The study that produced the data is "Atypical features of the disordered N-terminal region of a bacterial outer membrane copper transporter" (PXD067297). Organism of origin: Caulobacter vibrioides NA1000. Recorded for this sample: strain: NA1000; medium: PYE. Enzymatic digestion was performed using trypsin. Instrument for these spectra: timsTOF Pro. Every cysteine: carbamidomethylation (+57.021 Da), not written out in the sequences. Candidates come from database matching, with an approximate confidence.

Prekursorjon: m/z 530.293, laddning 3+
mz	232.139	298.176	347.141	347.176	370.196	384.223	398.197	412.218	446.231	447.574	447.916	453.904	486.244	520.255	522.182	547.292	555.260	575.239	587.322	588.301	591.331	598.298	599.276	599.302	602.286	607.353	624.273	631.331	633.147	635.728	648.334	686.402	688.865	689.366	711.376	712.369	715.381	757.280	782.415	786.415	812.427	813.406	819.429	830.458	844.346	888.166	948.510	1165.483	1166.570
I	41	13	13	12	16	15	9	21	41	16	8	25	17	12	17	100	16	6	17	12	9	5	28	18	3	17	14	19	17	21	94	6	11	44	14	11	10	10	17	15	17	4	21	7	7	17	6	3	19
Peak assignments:
y2	232.14
y4	446.23
y5	547.29
y6	648.33
y11	1166.57
y13^2+	688.87
y12-H2O^2+	631.33
b6-NH3	607.35
internal-PLS	298.18
internal-PLSN	412.22
Putative peptide: IVPLSNFGITTVDGR [fairly high]
Modified residues: none | Chemical formula: C71H117N19O22 | Matched intensity: 41% | Bond coverage: 6 of 14 | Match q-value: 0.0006 | Protein: DUF2170 domain-containing protein (CCNA_02448, A0A0H3C934) | Position in protein: 161-175 | Precursor neutral mass: 1587.857 Da